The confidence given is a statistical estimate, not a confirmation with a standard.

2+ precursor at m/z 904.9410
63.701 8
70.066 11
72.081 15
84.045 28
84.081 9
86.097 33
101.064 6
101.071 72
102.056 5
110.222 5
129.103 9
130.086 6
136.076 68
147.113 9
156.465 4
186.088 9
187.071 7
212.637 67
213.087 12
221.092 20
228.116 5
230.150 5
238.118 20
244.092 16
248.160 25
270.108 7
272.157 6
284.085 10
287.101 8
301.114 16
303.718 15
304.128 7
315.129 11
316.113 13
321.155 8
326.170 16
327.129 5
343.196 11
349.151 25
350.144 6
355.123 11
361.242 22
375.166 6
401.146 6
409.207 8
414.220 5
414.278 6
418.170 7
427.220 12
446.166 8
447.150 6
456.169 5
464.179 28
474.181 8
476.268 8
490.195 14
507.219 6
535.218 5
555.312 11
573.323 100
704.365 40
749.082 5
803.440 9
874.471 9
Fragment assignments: 70.066 imm. P | 72.081 imm. V | 84.045 imm. E-H2O | 84.081 imm. K-NH3 | 86.097 imm. L/I | 101.071 imm. Q | 102.056 imm. E | 129.103 y1-H2O | 130.086 y1-NH3 | 136.076 imm. Y | 147.113 y1 | 186.088 int GQ | 187.071 int DA | 213.087 int PD | 221.092 b2 | 230.150 y2-H2O | 244.092 int QD | 248.160 y2 | 301.114 int GQD | 315.129 int QDA | 316.113 int DAE | 321.155 a3 | 326.170 int PDL | 343.196 int SAIA | 349.151 b3 | 361.242 y3 | 427.220 int PDLT | 446.166 b4-H2O | 447.150 b4-NH3 | 464.179 b4 | 476.268 y4 | 507.219 a5 | 535.218 b5 | 555.312 y5-H2O | 573.323 y5 | 704.365 y6 | 803.440 y7 | 874.471 y8
Proposed sequence: YGQDAESAIAVMPDLTK
Confidence: 99%
Monoisotopic mass: 1807.8662 Da
Intensity explained: 74%
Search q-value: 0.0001
Protein: Exopolysaccharide export protein/domain GumC/Wzc1 (GumC) (R53137_KAKDMLNK_00104, A0ABN9YNG7)
Location: 2628-2644
Protein's organism: Fructobacillus tropaeoli
Precursor neutral mass: 1807.867 Da
Order taken from the database: Y1-G2, E6-I9

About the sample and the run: In terms of species, the sample is from Fructobacillus tropaeoli. Conditions of this sample: strain: CRL 2034; material: cell-free extract; medium: MRSf; time: 24 h growth; extract: size-exclusion chromatography selenium peak fraction, trypsin digest. The digestion used trypsin. MS instrument: Q Exactive HF | fragmentation: HCD.